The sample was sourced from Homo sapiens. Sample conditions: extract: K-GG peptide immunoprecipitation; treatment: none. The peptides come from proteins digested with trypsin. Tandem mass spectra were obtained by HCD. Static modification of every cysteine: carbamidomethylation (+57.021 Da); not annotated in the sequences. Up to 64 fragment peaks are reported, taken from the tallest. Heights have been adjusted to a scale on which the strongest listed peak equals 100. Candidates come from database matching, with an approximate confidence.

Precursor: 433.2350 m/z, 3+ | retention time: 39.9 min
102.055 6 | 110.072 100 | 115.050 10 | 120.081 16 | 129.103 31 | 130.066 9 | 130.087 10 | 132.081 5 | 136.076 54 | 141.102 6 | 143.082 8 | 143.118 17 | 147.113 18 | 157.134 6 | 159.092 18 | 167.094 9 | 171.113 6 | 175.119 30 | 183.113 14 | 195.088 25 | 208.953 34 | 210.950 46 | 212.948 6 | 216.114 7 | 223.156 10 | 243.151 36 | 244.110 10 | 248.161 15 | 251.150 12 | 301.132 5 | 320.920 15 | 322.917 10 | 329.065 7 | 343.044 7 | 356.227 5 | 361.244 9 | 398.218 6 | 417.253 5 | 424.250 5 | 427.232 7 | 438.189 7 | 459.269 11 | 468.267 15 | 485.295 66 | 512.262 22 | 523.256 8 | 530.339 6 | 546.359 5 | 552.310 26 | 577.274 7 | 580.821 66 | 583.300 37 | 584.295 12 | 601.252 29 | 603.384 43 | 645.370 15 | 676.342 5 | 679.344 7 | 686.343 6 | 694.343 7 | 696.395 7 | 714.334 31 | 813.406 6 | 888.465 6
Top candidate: HGWGYLVPGRR [very strong]
Modifications: none | Elemental formula: C60H88N20O13 | Calculated monoisotopic mass: 1296.6840 Da | Mass error: -0.6 ppm | Explained intensity: 51% | Species: Homo sapiens | Measured neutral mass: 1296.683 Da | Order taken from the database: P8-R10
Annotation: {"y1": 175.119, "y4": 485.295, "y4²⁺": 243.151, "y8²⁺": 459.269, "y9²⁺": 552.310, "y10²⁺": 580.821, "b2": 195.088, "b4": 438.189, "b5": 601.252, "b5²⁺": 301.132, "b6": 714.334, "b7": 813.406, "y4-NH3": 468.267, "a2": 167.094, "a6": 686.343, "parent-H2O³⁺": 427.232, "internal-GW-CO": 216.114, "internal-GW": 244.110, "immonium H": 110.072, "immonium Y": 136.076, "immonium W": 159.092}